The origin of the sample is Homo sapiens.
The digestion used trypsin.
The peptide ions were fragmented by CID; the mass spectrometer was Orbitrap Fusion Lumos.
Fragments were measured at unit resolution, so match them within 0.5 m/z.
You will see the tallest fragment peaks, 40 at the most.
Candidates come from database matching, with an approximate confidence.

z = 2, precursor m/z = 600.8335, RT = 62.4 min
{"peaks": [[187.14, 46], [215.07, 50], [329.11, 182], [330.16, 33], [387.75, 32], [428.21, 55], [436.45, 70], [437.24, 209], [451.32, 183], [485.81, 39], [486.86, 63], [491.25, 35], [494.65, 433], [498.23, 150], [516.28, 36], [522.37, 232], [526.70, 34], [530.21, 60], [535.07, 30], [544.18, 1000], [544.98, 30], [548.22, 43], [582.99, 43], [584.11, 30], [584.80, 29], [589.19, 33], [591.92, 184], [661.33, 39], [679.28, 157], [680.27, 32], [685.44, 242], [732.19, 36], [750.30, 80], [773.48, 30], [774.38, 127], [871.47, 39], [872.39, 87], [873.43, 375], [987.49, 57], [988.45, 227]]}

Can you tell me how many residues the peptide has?
Length: 7 residues.

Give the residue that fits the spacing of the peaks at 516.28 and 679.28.
For a gap of 163.00, the match is tyrosine (Y), with residue mass 163.06.

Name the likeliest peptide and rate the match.
DLTWYAK[TMTpro]
Probability: 99%

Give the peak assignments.
| m/z | ion |
|---|---|
| 330.16 | b3 |
| 436.45 | y4 2+ |
| 451.32 | y1 |
| 486.86 | y5 2+ |
| 498.23 | b4-H2O |
| 516.28 | b4 |
| 522.37 | y2 |
| 591.92 | precursor-H2O 2+ |
| 661.33 | b5-H2O |
| 679.28 | b5 |
| 680.27 | b5 isotope |
| 685.44 | y3 |
| 750.30 | b6 |
| 871.47 | y4 |

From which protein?
Multiple myeloma tumor-associated protein 2 (MMTAG2, Q9BU76), residues 47 to 53.

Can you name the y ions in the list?
y1, y2, y3, y4 and y5.

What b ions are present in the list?
b3, b4, b5 and b6.